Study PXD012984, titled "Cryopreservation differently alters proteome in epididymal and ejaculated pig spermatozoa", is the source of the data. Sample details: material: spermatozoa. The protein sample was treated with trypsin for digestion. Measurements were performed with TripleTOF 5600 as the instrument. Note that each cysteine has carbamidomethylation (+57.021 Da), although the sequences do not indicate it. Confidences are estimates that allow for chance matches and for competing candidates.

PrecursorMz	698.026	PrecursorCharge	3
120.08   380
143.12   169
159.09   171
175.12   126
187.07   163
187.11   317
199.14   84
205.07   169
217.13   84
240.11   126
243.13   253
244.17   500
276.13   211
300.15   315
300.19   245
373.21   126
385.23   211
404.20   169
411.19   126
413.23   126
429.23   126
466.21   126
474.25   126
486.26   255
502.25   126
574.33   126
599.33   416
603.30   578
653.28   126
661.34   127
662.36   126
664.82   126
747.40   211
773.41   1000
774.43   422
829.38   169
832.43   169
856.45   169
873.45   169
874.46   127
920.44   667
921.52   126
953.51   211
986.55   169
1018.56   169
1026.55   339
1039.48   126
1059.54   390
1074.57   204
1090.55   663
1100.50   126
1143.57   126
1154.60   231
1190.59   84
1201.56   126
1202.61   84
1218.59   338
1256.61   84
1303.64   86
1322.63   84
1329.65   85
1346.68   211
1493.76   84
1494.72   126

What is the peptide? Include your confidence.
1. SVIEGLFQQGLM(ox)GIETEPK (confidence 99%)

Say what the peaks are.
773.41 y7, 920.44 y8, 1090.55 y10, 603.30 y5, 244.17 y2, 599.33 b6, 1059.54 b10, 120.08 immonium F, 1026.55 y10-CH4SO, 1218.59 y11, 187.11 b2, 486.26 b5, 243.13 internal IE, 300.19 b3, 1154.60 b11-H2O, 276.13 internal FQ, 1346.68 y12, 205.07 internal M(ox)G, 404.20 internal FQQ, 832.43 y15++, 856.45 b8-H2O, 187.07 internal EG, 874.46 b8, 373.21 y3, 429.23 b4, 474.25 y4, 664.82 y12-H2O++, 1201.56 y11-NH3, 1329.65 y12-NH3

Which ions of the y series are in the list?
y2, y3, y4, y5, y7, y8, y10, y11, y12 and y15.

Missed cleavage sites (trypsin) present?
Zero.